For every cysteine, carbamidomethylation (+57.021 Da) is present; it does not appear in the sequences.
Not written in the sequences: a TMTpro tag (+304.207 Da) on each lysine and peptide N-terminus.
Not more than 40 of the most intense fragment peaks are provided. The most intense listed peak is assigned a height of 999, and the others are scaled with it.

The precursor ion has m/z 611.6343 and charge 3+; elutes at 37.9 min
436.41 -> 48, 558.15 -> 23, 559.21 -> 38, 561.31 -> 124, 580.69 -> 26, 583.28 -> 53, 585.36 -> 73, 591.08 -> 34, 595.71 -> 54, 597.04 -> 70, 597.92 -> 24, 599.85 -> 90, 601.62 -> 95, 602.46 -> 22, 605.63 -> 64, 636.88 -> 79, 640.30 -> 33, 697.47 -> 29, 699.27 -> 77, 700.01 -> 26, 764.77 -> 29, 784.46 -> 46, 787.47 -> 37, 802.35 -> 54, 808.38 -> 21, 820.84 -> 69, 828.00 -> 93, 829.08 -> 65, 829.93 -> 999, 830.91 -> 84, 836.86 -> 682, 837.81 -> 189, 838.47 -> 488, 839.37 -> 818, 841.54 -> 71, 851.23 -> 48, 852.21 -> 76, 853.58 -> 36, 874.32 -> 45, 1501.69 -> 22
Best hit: MFGGSGTSSRPSSN[+0.9840]R
ID confidence: probable
Competing matches: none
Modified residues: deamidation on N14; Formula: C68[13C]7H122N22[15N]2O27S; Monoisotopic mass: 1831.8808 Da; Precursor mass error: +0.2 ppm; Species: Mus musculus; Stretches of unproven order: T7-R10, P11-N14
Interpreted peaks:
436.41 -> 48 (b1), 558.15 -> 23 (unknown), 559.21 -> 38 (unknown), 561.31 -> 124 (y5), 580.69 -> 26 (unknown), 583.28 -> 53 (b2), 585.36 -> 73 (unknown), 591.08 -> 34 (unknown), 595.71 -> 54 (unknown), 597.04 -> 70 (unknown), 597.92 -> 24 (unknown), 599.85 -> 90 (unknown), 601.62 -> 95 (unknown), 602.46 -> 22 (unknown), 605.63 -> 64 (unknown), 636.88 -> 79 (b10^2+), 640.30 -> 33 (b3), 697.47 -> 29 (b4), 699.27 -> 77 (unknown), 700.01 -> 26 (unknown), 764.77 -> 29 (unknown), 784.46 -> 46 (b5), 787.47 -> 37 (y7-17), 802.35 -> 54 (unknown), 808.38 -> 21 (unknown), 820.84 -> 69 (unknown), 828.00 -> 93 (unknown), 829.08 -> 65 (unknown), 829.93 -> 999 (b14^2+), 830.91 -> 84 (unknown), 836.86 -> 682 (unknown), 837.81 -> 189 (unknown), 838.47 -> 488 (unknown), 839.37 -> 818 (unknown), 841.54 -> 71 (b6), 851.23 -> 48 (unknown), 852.21 -> 76 (unknown), 853.58 -> 36 (unknown), 874.32 -> 45 (unknown), 1501.69 -> 22 (unknown)

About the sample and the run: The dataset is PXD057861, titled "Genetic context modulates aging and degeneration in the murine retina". Sample: Mus musculus. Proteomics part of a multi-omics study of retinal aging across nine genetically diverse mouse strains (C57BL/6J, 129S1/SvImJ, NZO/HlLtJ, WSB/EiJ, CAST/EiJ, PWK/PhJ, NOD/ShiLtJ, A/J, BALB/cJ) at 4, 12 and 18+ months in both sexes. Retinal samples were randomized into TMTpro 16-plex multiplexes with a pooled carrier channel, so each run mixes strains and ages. Experimental condition: material: retina; mixed conditions: nine mouse strains at 4, 12 and 18 months, both sexes, plus pooled carrier channel. The digest was prepared with trypsin. Measured on Orbitrap Eclipse (CID). Fragment masses are of low resolution, good to about 0.5 m/z.